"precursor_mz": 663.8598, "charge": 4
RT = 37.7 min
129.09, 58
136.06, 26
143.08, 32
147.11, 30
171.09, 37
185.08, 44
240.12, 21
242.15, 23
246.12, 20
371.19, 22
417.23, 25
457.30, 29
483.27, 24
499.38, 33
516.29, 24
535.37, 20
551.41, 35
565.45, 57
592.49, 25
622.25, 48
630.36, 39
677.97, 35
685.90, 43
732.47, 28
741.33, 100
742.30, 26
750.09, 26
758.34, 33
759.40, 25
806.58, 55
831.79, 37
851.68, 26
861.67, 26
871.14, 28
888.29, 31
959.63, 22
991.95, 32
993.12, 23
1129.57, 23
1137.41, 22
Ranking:
* KELQATNQQLQQLGNSINQVNRK - 99%
Modified residues: none; Elemental formula: C110H190N38O38; Monoisotopic mass: 2651.4103 Da; Precursor error: -0.1 ppm; Explained intensity: 46%; Cleavages seen: 13 of 22; Observed mass: 2651.410 Da; Residues the ladder does not order: K1-L3, A5-T6, N7-Q8, G14-I17, N18-Q19, N21-R22
Explained peaks: 129.09 is y1-H2O+, 147.11 is y1+, 240.12 is b2-H2O+, 371.19 is b3+, 417.23 is y3+, 457.30 is b8++, 499.38 is b4+, 516.29 is y4+, 565.45 is y10++, 622.25 is y11++, 685.90 is y12++, 750.09 is y13++, 758.34 is y6+, 806.58 is y14++, 861.67 is y15-H2O++, 991.95 is y17++, 1129.57 is y10+, 1137.41 is b10-NH3+

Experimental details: In terms of species, the sample is from Xenopus laevis. Conditions of this sample: material: egg extract; extract: biotinylated H3.3 N-terminal tail peptide pull-down, streptavidin beads. The proteins underwent trypsin digestion. Fragmentation was carried out by HCD, with Orbitrap Fusion as the instrument. Fragment masses are of low resolution, good to about 0.5 m/z.